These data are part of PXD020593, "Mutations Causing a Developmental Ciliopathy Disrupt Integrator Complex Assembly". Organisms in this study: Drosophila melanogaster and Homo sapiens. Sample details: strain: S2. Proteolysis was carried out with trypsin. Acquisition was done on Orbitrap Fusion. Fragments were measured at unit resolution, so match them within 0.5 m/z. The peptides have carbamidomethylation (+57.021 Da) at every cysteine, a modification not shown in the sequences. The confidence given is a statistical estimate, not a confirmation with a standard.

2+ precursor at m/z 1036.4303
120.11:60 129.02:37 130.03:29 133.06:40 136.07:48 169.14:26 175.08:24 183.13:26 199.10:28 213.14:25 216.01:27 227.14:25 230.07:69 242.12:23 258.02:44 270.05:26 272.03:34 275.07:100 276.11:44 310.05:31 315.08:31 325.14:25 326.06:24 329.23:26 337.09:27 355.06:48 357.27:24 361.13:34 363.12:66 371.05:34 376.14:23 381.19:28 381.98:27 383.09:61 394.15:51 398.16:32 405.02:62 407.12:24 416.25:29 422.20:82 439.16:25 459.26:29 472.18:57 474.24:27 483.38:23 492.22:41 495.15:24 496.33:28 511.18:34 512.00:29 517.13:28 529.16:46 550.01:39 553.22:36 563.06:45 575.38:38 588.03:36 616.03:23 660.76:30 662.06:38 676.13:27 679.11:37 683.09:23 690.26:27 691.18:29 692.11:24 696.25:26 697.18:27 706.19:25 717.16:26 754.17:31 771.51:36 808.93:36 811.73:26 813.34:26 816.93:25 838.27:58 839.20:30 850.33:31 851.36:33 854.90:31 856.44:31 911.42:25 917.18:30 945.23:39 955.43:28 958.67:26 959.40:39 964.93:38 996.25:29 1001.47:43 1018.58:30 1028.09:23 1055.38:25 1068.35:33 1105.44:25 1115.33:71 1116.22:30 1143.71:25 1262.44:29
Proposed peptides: {"CNFQEMFNYFQAESEK": "99%"}
Mods: only the fixed ones | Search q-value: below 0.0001 | Residues the ladder does not order: C1-N2, S14-K16
Annotated peaks: 363.12 is y3+; 492.22 is y4+; 563.06 is y5+; 691.18 is y6+; 838.27 is y7+; 1001.47 is y8+; 1115.33 is y9+; 1262.44 is y10+; 697.18 is y11++; 275.07 is b2+; 422.20 is b3+; 550.01 is b4+; 679.11 is b5+; 129.02 is y1-H2O+; 474.24 is y4-H2O+; 405.02 is b3-NH3+; 133.06 is a1+; 394.15 is a3+; 120.11 is imm. F; 136.07 is imm. Y; 839.20 is y7+ isotope; 1116.22 is y9+ isotope